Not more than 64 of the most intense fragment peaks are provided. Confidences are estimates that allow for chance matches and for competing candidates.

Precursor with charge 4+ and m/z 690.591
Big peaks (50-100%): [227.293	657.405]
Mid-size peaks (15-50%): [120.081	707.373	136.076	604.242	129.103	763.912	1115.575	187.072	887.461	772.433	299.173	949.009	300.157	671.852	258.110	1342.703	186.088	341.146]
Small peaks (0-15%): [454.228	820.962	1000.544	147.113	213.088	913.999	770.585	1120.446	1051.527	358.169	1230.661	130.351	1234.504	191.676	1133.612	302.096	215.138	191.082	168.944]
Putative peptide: MSEGQAMQAGELIANLDLDDPSAVRK
Estimated probability: 90%
Other possibilities: none
PTMs: none
Molecular formula: C114H191N33O42S2
Matched intensity: 58%
Bonds covered: 12 of 25
Stretches of unproven order: M1-A6, M7-Q8, A9-E11, N15-L16, P21-R25
Assigned peaks:
y1: 147.113
y6: 657.405
y7: 772.433
y8: 887.461
y9: 1000.544
y10: 1115.575
y12: 1342.703
y12(2+): 671.852
y13(2+): 707.373
y14(2+): 763.912
y18(2+): 949.009
b6: 604.242
b11: 1120.446
y1-H2O: 129.103
internal GQ: 186.088
internal EG: 187.072
internal DP: 213.088
internal AGE: 258.110
internal IAN: 299.173
internal GEL: 300.157

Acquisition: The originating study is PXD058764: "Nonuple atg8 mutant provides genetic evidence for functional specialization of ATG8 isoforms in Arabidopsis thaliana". Material from Arabidopsis thaliana was analysed. Sample conditions: strain: Col-0; material: seedlings, 7-day-old; extract: streptavidin pull-down of biotinylated proteins, on-bead trypsin digest. The peptides result from digestion with trypsin. MS/MS on Orbitrap Exploris 480, fragmentation by HCD.